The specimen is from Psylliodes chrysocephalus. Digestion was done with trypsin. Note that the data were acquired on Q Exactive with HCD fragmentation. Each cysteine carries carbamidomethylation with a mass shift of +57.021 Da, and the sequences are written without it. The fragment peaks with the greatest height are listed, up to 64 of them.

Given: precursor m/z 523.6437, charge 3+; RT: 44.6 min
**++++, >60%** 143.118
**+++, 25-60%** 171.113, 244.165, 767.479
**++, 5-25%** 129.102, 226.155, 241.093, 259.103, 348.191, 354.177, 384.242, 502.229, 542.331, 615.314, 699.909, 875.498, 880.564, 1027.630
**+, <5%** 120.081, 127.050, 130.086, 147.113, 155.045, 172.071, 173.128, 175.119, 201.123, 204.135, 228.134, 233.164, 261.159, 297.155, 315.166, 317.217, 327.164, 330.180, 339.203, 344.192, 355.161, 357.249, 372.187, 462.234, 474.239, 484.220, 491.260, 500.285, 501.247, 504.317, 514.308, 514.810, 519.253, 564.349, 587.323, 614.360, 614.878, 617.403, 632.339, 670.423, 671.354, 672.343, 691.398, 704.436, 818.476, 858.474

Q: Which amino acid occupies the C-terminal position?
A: K (lysine).

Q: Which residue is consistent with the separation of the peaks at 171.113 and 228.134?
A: Delta = 57.021; match: glycine (G) (residue mass 57.021).

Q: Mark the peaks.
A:
147.113: y1 +K
204.135: y2 +G
317.217: y3 +I
542.331: y5 +PQ
670.423: y6 +K
767.479: y7 +P
384.242: y7++
880.564: y8 +I
1027.630: y9 +F
699.909: y13++
171.113: b2 +GL
228.134: b3 +G
129.102: y1-H2O
130.086: y1-NH3
691.398: y13-NH3++
671.354: b7-H2O
672.343: b7-NH3
143.118: a2
172.071: int GN
173.128: int SL-CO
201.123: int SL
226.155: int PK
233.164: int LF-CO
241.093: int GNS-H2O
259.103: int GNS
261.159: int LF
297.155: int NSL-H2O
315.166: int NSL
330.180: int SLF-H2O
339.203: int PQI
348.191: int SLF
372.187: int LGNS
462.234: int NSLF
564.349: int PKPQI
120.081: immonium F

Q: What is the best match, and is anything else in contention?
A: GLGNSLFIPKPQIGK 98%

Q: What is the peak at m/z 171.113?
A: The ion observed at m/z 171.113 is b2. It represents the first 2 residues (GL), charge 1+.

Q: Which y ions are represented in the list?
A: y1, y2, y3, y5, y6, y7, y8, y9 and y13.